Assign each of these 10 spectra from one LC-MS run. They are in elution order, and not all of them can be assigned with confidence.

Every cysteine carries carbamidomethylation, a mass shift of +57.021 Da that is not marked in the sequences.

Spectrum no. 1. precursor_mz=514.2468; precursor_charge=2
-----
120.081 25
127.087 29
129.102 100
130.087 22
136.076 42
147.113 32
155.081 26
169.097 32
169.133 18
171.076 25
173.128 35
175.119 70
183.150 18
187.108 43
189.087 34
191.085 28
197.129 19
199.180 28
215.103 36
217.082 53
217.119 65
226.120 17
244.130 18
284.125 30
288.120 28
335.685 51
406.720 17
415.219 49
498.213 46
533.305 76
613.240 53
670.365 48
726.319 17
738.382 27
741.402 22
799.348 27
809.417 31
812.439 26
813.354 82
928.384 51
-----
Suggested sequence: M[Oxidation]AAGYELTR
P(correct): 90%
Not ruled out: n/a
Fragment assignments:
-----
120.081 25 [?]
127.087 29 [?]
129.102 100 [?]
130.087 22 [?]
136.076 42 [imm(Y)]
147.113 32 [?]
155.081 26 [b2-CH4SO]
169.097 32 [?]
169.133 18 [?]
171.076 25 [?]
173.128 35 [?]
175.119 70 [y1]
183.150 18 [?]
187.108 43 [?]
189.087 34 [?]
191.085 28 [a2]
197.129 19 [?]
199.180 28 [?]
215.103 36 [?]
217.082 53 [?]
217.119 65 [?]
226.120 17 [b3-CH4SO]
244.130 18 [?]
284.125 30 [?]
288.120 28 [?]
335.685 51 [?]
406.720 17 [?]
415.219 49 [?]
498.213 46 [?]
533.305 76 [?]
613.240 53 [?]
670.365 48 [?]
726.319 17 [?]
738.382 27 [y6]
741.402 22 [?]
799.348 27 [?]
809.417 31 [y7]
812.439 26 [?]
813.354 82 [?]
928.384 51 [?]
-----
Likely interfering peptide: VDSIDYCR/2 at m/z 514.23, with b2 215.10, b4 415.22, y3 498.21, y4 613.24, y5 726.32, y6 813.35, y7 928.38

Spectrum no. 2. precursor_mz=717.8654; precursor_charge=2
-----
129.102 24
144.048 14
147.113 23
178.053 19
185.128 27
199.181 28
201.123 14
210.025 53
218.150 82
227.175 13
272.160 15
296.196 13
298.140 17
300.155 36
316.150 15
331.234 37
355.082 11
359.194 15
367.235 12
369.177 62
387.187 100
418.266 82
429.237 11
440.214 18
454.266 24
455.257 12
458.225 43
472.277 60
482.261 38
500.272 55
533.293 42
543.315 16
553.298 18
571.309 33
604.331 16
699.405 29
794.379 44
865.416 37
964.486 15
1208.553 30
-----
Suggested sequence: IIDEVAPNSSFSR
P(correct): 90%
Not ruled out: n/a
Fragment assignments:
-----
129.102 24 [?]
144.048 14 [?]
147.113 23 [?]
178.053 19 [?]
185.128 27 [?]
199.181 28 [a2]
201.123 14 [?]
210.025 53 [?]
218.150 82 [?]
227.175 13 [b2]
272.160 15 [?]
296.196 13 [?]
298.140 17 [?]
300.155 36 [?]
316.150 15 [?]
331.234 37 [?]
355.082 11 [?]
359.194 15 [?]
367.235 12 [?]
369.177 62 [?]
387.187 100 [?]
418.266 82 [?]
429.237 11 [?]
440.214 18 [?]
454.266 24 [?]
455.257 12 [?]
458.225 43 [?]
472.277 60 [?]
482.261 38 [?]
500.272 55 [?]
533.293 42 [?]
543.315 16 [?]
553.298 18 [?]
571.309 33 [?]
604.331 16 [?]
699.405 29 [?]
794.379 44 [y7]
865.416 37 [y8]
964.486 15 [y9]
1208.553 30 [y11]
-----

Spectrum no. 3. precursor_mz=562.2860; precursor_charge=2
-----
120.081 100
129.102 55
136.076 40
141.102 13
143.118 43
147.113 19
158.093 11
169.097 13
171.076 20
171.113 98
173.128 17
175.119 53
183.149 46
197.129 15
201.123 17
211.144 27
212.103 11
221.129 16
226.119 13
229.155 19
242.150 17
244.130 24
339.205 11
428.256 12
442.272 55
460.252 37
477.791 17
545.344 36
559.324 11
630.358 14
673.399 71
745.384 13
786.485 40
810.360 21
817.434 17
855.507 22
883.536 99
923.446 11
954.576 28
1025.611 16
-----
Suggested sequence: LSIYDDELR
P(correct): 90%
Not ruled out: n/a
Fragment assignments:
-----
120.081 100 [?]
129.102 55 [?]
136.076 40 [imm(Y)]
141.102 13 [?]
143.118 43 [?]
147.113 19 [?]
158.093 11 [y1-NH3]
169.097 13 [?]
171.076 20 [?]
171.113 98 [?]
173.128 17 [a2]
175.119 53 [y1]
183.149 46 [?]
197.129 15 [?]
201.123 17 [b2]
211.144 27 [?]
212.103 11 [?]
221.129 16 [?]
226.119 13 [?]
229.155 19 [?]
242.150 17 [?]
244.130 24 [?]
339.205 11 [?]
428.256 12 [?]
442.272 55 [?]
460.252 37 [?]
477.791 17 [?]
545.344 36 [?]
559.324 11 [?]
630.358 14 [?]
673.399 71 [?]
745.384 13 [?]
786.485 40 [?]
810.360 21 [y6]
817.434 17 [?]
855.507 22 [?]
883.536 99 [?]
923.446 11 [y7]
954.576 28 [?]
1025.611 16 [?]
-----
Likely interfering peptide: VAAPLQTLGVR/2 at m/z 562.84, with b2 171.11, b3 242.15, b4 339.21, y5 545.34, y6 673.40, y7 786.49, y8 883.54, y9 954.58, y10 1025.61

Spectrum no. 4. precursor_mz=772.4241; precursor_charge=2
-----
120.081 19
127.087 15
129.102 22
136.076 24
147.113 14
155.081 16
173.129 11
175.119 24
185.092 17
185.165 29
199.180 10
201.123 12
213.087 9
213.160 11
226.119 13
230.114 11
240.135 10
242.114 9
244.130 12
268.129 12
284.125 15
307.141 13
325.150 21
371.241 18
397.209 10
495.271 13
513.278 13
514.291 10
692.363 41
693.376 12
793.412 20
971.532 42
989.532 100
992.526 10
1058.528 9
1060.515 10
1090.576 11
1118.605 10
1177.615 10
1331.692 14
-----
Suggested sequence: LVGPSTPVTPETFAK
P(correct): 99%
Not ruled out: n/a
Fragment assignments:
-----
120.081 19 [imm(F)]
127.087 15 [internal-GP-CO]
129.102 22 [y1-H2O]
136.076 24 [?]
147.113 14 [y1]
155.081 16 [internal-GP]
173.129 11 [?]
175.119 24 [?]
185.092 17 [internal-PS]
185.165 29 [a2]
199.180 10 [?]
201.123 12 [y2-NH3]
213.087 9 [?]
213.160 11 [b2]
226.119 13 [?]
230.114 11 [?]
240.135 10 [?]
242.114 9 [internal-GPS]
244.130 12 [?]
268.129 12 [?]
284.125 15 [?]
307.141 13 [?]
325.150 21 [?]
371.241 18 [?]
397.209 10 [y7 2+]
495.271 13 [y9 2+]
513.278 13 [?]
514.291 10 [?]
692.363 41 [y6]
693.376 12 [?]
793.412 20 [y7]
971.532 42 [y9-H2O]
989.532 100 [y9]
992.526 10 [?]
1058.528 9 [?]
1060.515 10 [?]
1090.576 11 [y10]
1118.605 10 [?]
1177.615 10 [y11]
1331.692 14 [y13]
-----

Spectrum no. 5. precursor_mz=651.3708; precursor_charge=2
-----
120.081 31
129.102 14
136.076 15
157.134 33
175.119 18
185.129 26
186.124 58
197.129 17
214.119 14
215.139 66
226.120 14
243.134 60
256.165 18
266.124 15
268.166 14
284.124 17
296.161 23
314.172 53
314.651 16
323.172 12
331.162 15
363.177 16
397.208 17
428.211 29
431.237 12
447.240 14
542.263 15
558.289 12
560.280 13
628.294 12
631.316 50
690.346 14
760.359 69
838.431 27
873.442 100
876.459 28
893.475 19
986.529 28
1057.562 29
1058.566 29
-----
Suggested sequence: ALAAVSALCVAGAK
P(correct): 60%
Not ruled out: n/a
Fragment assignments:
-----
120.081 31 [?]
129.102 14 [y1-H2O]
136.076 15 [?]
157.134 33 [a2]
175.119 18 [?]
185.129 26 [b2]
186.124 58 [?]
197.129 17 [?]
214.119 14 [?]
215.139 66 [?]
226.120 14 [?]
243.134 60 [?]
256.165 18 [b3]
266.124 15 [?]
268.166 14 [?]
284.124 17 [?]
296.161 23 [?]
314.172 53 [?]
314.651 16 [?]
323.172 12 [?]
331.162 15 [?]
363.177 16 [?]
397.208 17 [?]
428.211 29 [?]
431.237 12 [?]
447.240 14 [?]
542.263 15 [?]
558.289 12 [?]
560.280 13 [?]
628.294 12 [?]
631.316 50 [?]
690.346 14 [?]
760.359 69 [?]
838.431 27 [?]
873.442 100 [?]
876.459 28 [y9]
893.475 19 [?]
986.529 28 [?]
1057.562 29 [?]
1058.566 29 [?]
-----
Likely interfering peptide: ELALLEAEQQR/2 at m/z 650.35, with y1 175.12, b2 243.13, b3 314.17, y3 431.24, y4 560.28, y5 631.32, y6 760.36, y7 873.44, y8 986.53, y9 1057.56

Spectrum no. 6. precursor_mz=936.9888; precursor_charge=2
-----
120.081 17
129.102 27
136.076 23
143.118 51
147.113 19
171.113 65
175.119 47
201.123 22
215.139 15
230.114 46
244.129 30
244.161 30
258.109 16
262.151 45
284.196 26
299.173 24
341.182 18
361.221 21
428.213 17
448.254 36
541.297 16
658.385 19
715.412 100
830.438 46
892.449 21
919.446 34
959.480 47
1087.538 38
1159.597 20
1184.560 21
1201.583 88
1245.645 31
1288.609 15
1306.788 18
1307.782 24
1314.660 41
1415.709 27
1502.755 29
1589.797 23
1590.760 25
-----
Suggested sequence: AVLSSTLNQEDGPLSVSR
P(correct): 99%
Not ruled out: n/a
Fragment assignments:
-----
120.081 17 [?]
129.102 27 [?]
136.076 23 [?]
143.118 51 [a2]
147.113 19 [?]
171.113 65 [b2]
175.119 47 [y1]
201.123 22 [internal-LS]
215.139 15 [internal-TL]
230.114 46 [internal-QE-CO]
244.129 30 [?]
244.161 30 [?]
258.109 16 [internal-QE]
262.151 45 [y2]
284.196 26 [b3]
299.173 24 [?]
341.182 18 [?]
361.221 21 [y3]
428.213 17 [?]
448.254 36 [y4]
541.297 16 [b6-H2O]
658.385 19 [y6]
715.412 100 [y7]
830.438 46 [y8]
892.449 21 [y17-H2O 2+]
919.446 34 [?]
959.480 47 [y9]
1087.538 38 [y10]
1159.597 20 [?]
1184.560 21 [y11-NH3]
1201.583 88 [y11]
1245.645 31 [?]
1288.609 15 [?]
1306.788 18 [?]
1307.782 24 [?]
1314.660 41 [y12]
1415.709 27 [y13]
1502.755 29 [y14]
1589.797 23 [y15]
1590.760 25 [?]
-----

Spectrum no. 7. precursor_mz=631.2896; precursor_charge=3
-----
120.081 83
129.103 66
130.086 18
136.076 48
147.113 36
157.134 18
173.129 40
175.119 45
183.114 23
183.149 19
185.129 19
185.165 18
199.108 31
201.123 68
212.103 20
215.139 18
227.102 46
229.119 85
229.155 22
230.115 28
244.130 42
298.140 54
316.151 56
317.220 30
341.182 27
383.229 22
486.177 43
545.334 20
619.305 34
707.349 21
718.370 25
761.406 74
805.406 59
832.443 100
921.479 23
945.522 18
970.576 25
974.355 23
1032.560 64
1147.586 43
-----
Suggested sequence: HSM[Oxidation]NPFDELSVEESVR
P(correct): 90%
Not ruled out: n/a
Fragment assignments:
-----
120.081 83 [imm(F)]
129.103 66 [?]
130.086 18 [?]
136.076 48 [?]
147.113 36 [?]
157.134 18 [?]
173.129 40 [?]
175.119 45 [y1]
183.114 23 [?]
183.149 19 [?]
185.129 19 [?]
185.165 18 [?]
199.108 31 [?]
201.123 68 [?]
212.103 20 [?]
215.139 18 [?]
227.102 46 [?]
229.119 85 [?]
229.155 22 [?]
230.115 28 [?]
244.130 42 [?]
298.140 54 [?]
316.151 56 [?]
317.220 30 [?]
341.182 27 [?]
383.229 22 [?]
486.177 43 [b4]
545.334 20 [?]
619.305 34 [y5]
707.349 21 [?]
718.370 25 [y6]
761.406 74 [?]
805.406 59 [y7]
832.443 100 [?]
921.479 23 [?]
945.522 18 [?]
970.576 25 [?]
974.355 23 [?]
1032.560 64 [?]
1147.586 43 [?]
-----

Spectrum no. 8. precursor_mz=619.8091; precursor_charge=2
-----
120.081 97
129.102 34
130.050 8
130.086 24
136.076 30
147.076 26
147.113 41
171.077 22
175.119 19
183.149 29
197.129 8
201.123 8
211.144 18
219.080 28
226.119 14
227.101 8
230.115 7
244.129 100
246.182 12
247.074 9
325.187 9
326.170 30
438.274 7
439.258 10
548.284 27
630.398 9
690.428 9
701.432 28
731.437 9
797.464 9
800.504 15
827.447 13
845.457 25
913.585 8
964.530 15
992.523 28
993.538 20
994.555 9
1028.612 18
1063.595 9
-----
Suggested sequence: DMFNSALEIAK
P(correct): 90%
Not ruled out: n/a
Fragment assignments:
-----
120.081 97 [imm(F)]
129.102 34 [y1-H2O]
130.050 8 [?]
130.086 24 [y1-NH3]
136.076 30 [?]
147.076 26 [?]
147.113 41 [y1]
171.077 22 [?]
175.119 19 [?]
183.149 29 [?]
197.129 8 [?]
201.123 8 [y2-NH3]
211.144 18 [?]
219.080 28 [a2]
226.119 14 [?]
227.101 8 [?]
230.115 7 [?]
244.129 100 [?]
246.182 12 [?]
247.074 9 [b2]
325.187 9 [?]
326.170 30 [?]
438.274 7 [?]
439.258 10 [?]
548.284 27 [?]
630.398 9 [?]
690.428 9 [?]
701.432 28 [?]
731.437 9 [y7]
797.464 9 [?]
800.504 15 [?]
827.447 13 [y8-H2O]
845.457 25 [y8]
913.585 8 [?]
964.530 15 [?]
992.523 28 [y9]
993.538 20 [?]
994.555 9 [?]
1028.612 18 [?]
1063.595 9 [?]
-----

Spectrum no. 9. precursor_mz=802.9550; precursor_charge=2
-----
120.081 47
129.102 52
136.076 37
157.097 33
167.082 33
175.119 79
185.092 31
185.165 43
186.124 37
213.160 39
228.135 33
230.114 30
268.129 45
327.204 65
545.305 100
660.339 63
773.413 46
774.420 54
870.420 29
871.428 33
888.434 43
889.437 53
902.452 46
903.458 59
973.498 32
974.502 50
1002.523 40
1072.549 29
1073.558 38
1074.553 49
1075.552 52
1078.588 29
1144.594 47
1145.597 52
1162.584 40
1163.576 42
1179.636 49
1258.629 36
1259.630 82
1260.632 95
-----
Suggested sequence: VLNVTTAFVQSQLGK
P(correct): 90%
Not ruled out: n/a
Fragment assignments:
-----
120.081 47 [imm(F)]
129.102 52 [y1-H2O]
136.076 37 [?]
157.097 33 [?]
167.082 33 [?]
175.119 79 [?]
185.092 31 [?]
185.165 43 [a2]
186.124 37 [y2-H2O]
213.160 39 [b2]
228.135 33 [?]
230.114 30 [?]
268.129 45 [?]
327.204 65 [b3]
545.305 100 [?]
660.339 63 [?]
773.413 46 [?]
774.420 54 [?]
870.420 29 [?]
871.428 33 [?]
888.434 43 [?]
889.437 53 [?]
902.452 46 [?]
903.458 59 [?]
973.498 32 [?]
974.502 50 [?]
1002.523 40 [?]
1072.549 29 [?]
1073.558 38 [?]
1074.553 49 [?]
1075.552 52 [?]
1078.588 29 [y10]
1144.594 47 [?]
1145.597 52 [?]
1162.584 40 [?]
1163.576 42 [?]
1179.636 49 [y11]
1258.629 36 [?]
1259.630 82 [?]
1260.632 95 [?]
-----

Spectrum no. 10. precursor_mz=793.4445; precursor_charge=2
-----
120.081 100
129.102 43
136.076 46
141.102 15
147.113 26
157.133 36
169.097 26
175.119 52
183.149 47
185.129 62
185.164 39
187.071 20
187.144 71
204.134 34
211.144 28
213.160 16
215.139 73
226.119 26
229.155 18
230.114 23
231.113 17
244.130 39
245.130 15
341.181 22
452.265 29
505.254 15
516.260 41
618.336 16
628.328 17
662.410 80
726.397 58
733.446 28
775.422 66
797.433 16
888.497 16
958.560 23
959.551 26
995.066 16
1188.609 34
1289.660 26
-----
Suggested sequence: TIVENAGLEGSVIVGK
P(correct): 90%
Not ruled out: n/a
Fragment assignments:
-----
120.081 100 [?]
129.102 43 [y1-H2O]
136.076 46 [?]
141.102 15 [?]
147.113 26 [y1]
157.133 36 [?]
169.097 26 [?]
175.119 52 [?]
183.149 47 [?]
185.129 62 [?]
185.164 39 [?]
187.071 20 [?]
187.144 71 [a2]
204.134 34 [y2]
211.144 28 [?]
213.160 16 [?]
215.139 73 [b2]
226.119 26 [?]
229.155 18 [?]
230.114 23 [?]
231.113 17 [?]
244.130 39 [?]
245.130 15 [?]
341.181 22 [?]
452.265 29 [?]
505.254 15 [?]
516.260 41 [?]
618.336 16 [?]
628.328 17 [b6]
662.410 80 [?]
726.397 58 [?]
733.446 28 [?]
775.422 66 [?]
797.433 16 [?]
888.497 16 [?]
958.560 23 [y10]
959.551 26 [?]
995.066 16 [?]
1188.609 34 [?]
1289.660 26 [?]
-----

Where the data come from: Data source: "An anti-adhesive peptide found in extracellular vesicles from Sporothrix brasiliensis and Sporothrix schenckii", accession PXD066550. Sample origin: Sporothrix sp. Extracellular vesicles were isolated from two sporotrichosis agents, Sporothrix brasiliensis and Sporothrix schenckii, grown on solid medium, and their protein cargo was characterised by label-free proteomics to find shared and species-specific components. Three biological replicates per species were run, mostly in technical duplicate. Protein cleavage by trypsin. The instrument was Orbitrap Exploris 480, and the fragmentation method was HCD.